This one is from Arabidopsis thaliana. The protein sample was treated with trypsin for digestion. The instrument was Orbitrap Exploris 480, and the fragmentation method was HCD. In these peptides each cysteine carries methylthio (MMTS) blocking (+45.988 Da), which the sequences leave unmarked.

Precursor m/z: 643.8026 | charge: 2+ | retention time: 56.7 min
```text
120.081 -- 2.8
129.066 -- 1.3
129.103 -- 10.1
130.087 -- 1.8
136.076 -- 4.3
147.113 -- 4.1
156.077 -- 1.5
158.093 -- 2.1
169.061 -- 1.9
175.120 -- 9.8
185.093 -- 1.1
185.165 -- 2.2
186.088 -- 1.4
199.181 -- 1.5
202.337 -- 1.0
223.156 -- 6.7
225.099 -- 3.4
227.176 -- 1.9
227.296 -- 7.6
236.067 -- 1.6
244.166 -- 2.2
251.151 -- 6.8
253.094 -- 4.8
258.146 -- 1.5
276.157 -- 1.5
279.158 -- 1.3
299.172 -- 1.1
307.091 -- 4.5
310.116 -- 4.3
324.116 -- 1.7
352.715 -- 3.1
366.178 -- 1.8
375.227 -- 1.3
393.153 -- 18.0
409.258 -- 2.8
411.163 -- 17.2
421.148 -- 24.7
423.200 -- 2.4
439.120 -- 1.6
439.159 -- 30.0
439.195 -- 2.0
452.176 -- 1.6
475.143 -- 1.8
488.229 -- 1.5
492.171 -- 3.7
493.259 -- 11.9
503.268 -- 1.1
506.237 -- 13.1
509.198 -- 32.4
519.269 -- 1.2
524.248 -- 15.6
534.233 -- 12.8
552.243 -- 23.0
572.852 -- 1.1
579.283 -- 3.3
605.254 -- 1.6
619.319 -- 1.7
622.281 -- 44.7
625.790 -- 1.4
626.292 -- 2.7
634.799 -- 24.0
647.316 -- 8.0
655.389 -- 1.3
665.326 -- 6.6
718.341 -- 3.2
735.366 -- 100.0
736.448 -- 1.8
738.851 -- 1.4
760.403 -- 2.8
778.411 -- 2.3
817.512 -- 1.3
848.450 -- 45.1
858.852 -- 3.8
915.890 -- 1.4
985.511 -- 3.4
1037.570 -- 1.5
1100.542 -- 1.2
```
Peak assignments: [(158.09, "y1-NH3"), (169.06, "b2-H2O"), (175.12, "y1"), (186.09, "internal-GQ"), (199.18, "internal-II-CO"), (223.16, "internal-HI-CO"), (225.10, "internal-DH-CO"), (227.18, "internal-II"), (251.15, "internal-HI"), (253.09, "internal-DH"), (299.17, "internal-IGQ"), (307.09, "y2-NH3"), (310.12, "internal-GDH"), (324.12, "y2"), (366.18, "internal-DHI"), (411.16, "a4"), (421.15, "b4-H2O"), (423.20, "internal-GDHI"), (439.16, "b4"), (452.18, "y3"), (492.17, "y4-NH3"), (493.26, "y8^2"), (509.20, "y4"), (524.25, "a5"), (534.23, "b5-H2O"), (552.24, "b5"), (579.28, "y10^2"), (605.25, "y5-NH3"), (622.28, "y5"), (634.80, "precursor-H2O^2"), (647.32, "b6-H2O"), (665.33, "b6"), (718.34, "y6-NH3"), (735.37, "y6"), (760.40, "b7-H2O"), (778.41, "b7"), (848.45, "y7"), (985.51, "y8"), (1100.54, "y9")]
Sequence: EGDHIIIGQCR [50%] / EGDHLIIGQCR [50%]